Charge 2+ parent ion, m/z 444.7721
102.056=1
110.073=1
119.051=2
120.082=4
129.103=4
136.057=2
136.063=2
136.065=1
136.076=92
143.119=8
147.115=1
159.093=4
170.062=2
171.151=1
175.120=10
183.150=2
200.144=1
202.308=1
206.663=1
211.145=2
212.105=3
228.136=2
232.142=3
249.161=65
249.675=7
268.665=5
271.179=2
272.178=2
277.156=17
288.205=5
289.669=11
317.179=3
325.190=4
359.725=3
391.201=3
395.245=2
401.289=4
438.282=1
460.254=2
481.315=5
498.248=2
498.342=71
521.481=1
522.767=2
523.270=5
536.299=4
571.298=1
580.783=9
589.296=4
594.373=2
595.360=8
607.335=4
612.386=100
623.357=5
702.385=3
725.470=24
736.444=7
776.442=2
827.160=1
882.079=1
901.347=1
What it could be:
* YLNPLLR (confidence 0.99)
Chemical formula: C42H69N11O10
Calculated mass: 887.5229 Da
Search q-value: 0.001
Protein's organism: Acididesulfobacillus acetoxydans
Specificity: one end was not made by the enzyme
Residues the ladder does not order: none
Matched peaks: 136.076 -> Y immonium, 175.120 -> y1, 183.150 -> PL-CO internal, 211.145 -> PL internal, 212.105 -> NP internal, 228.136 -> LN internal, 249.161 -> a2, 249.675 -> y4²⁺, 271.179 -> y2-NH3, 277.156 -> b2, 288.205 -> y2, 325.190 -> LNP internal, 391.201 -> b3, 401.289 -> y3, 481.315 -> y4-NH3, 498.342 -> y4, 595.360 -> y5-NH3, 612.386 -> y5, 725.470 -> y6

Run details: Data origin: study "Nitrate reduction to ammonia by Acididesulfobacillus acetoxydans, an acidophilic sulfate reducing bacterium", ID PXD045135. The sample under study is from Acididesulfobacillus acetoxydans. Recorded for this sample: strain: DSM 29876; material: cells; medium: anoxic basal medium with glycerol and yeast extract; time: mid-exponential phase; treatment: nitrate as electron acceptor (20 mM nitrate). The protein sample was treated with trypsin for digestion. Which instrument and fragmentation? Orbitrap Exploris 480 and HCD.